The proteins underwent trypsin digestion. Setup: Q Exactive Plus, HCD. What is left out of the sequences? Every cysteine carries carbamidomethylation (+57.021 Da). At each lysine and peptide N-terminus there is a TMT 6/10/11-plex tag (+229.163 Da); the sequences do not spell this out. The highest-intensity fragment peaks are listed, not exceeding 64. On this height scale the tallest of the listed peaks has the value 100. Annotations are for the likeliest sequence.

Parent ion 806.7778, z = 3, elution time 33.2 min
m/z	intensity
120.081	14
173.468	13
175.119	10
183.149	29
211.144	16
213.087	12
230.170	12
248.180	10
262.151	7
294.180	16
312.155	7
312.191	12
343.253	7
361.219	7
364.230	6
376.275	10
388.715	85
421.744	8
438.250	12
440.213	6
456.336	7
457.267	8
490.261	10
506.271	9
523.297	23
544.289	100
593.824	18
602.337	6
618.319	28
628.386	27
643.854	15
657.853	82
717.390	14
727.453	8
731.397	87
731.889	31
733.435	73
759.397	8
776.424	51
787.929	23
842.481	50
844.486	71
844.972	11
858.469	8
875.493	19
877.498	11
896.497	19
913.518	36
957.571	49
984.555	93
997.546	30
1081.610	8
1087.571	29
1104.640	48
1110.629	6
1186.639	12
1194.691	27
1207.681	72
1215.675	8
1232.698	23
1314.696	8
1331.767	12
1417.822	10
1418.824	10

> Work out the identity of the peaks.
| m/z | ion |
|---|---|
| 175.12 | y1 +R |
| 262.15 | y2 +S |
| 361.22 | y3 +V |
| 490.26 | y4 +E |
| 618.32 | y5 +Q |
| 731.40 | y6 +L |
| 844.49 | y7 +L |
| 957.57 | y8 +L |
| 1104.64 | y9 +F |
| 1232.70 | y10 +Q |
| 1331.77 | y11 +V |
| 776.42 | b5 |
| 388.72 | b5^2 |
| 875.49 | b6 +V |
| 438.25 | b6^2 |
| 1087.57 | b8 +PD |
| 544.29 | b8^2 |
| 1186.64 | b9 +V |
| 593.82 | b9^2 |
| 1314.70 | b10 +Q |
| 657.85 | b10^2 |
| 787.93 | b12^2 +FL |
| 1215.68 | y10-NH3 |
| 759.40 | b5-NH3 |
| 858.47 | b6-NH3 |
| 213.09 | int PD |
| 312.16 | int DVP |
| 440.21 | int PDVQ |
| 120.08 | imm F |
| 230.17 | intact tag |

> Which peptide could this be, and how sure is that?
RFGADVPDVQFLLLQEVSR
Confidence: firm

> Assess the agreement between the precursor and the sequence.
Taking 806.7829 as the calculated m/z, the error equals -6.4 ppm.

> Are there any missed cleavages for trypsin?
Missed sites: 1, after R1.

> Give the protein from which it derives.
Putative RNA-binding protein (CTHT_0016200, G0S271, Chaetomium thermophilum), residues 746 to 764.